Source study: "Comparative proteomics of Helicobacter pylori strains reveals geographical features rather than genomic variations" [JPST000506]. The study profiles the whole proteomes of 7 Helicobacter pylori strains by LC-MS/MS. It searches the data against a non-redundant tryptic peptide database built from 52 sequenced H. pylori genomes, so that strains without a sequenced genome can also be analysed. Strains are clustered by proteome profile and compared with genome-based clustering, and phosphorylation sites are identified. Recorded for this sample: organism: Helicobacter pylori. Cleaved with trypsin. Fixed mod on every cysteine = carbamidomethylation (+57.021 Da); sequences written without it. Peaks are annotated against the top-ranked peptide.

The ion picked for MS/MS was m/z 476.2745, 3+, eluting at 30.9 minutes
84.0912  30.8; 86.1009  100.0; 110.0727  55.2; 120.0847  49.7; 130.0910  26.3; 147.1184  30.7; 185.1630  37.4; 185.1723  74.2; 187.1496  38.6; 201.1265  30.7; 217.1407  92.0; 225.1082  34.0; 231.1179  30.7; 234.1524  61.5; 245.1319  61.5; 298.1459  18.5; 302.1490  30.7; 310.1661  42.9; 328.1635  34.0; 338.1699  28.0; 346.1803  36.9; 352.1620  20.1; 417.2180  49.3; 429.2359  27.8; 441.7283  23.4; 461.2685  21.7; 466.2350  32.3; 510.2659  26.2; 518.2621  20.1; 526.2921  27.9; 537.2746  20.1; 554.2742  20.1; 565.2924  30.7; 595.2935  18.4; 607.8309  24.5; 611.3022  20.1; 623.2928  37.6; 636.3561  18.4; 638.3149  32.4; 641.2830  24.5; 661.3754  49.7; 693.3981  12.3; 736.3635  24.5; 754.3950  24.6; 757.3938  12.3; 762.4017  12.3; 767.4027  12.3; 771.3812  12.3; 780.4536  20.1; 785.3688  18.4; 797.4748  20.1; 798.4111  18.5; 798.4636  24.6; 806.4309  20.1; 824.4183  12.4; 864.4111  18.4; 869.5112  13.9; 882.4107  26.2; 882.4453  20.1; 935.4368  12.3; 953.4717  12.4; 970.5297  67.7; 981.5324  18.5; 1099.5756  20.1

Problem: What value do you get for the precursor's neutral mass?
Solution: In daltons, 1425.802, from (m/z − 1.00728) × 3.

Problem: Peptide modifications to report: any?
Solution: Modifications to report: none.

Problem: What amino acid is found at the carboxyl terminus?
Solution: It is lysine (K).

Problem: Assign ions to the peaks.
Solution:
H immonium	110.0727
F immonium	120.0847
y1-NH3	130.0910
y1	147.1184
a2	185.1630
y2	234.1524
internal PFT-H2O	328.1635
internal PFT	346.1803
internal PFTA	417.2180
y4	461.2685
internal PFTAH	554.2742
y11 2+	607.8309
y6	661.3754
y7-H2O	780.4536
y7	798.4636
y8	869.5112
y9-NH3	953.4717
y9	970.5297
y10-H2O	1099.5756

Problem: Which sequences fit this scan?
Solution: VLPFTAHSLQVSK
How sure: secure, 99%

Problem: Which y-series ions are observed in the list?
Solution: y1, y2, y4, y6, y7, y8, y9 and y11.

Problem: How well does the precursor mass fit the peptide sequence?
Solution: We calculate m/z 476.2733, so the error is +2.6 ppm.

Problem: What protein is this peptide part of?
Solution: Uncharacterized MscS family protein jhp_0969 (jhp_0969, Q9ZKG7, Helicobacter pylori), residues 229 to 241.

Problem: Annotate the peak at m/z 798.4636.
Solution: m/z 798.4636 represents y7, namely the last 7 residues (HSLQVSK), charge 1+.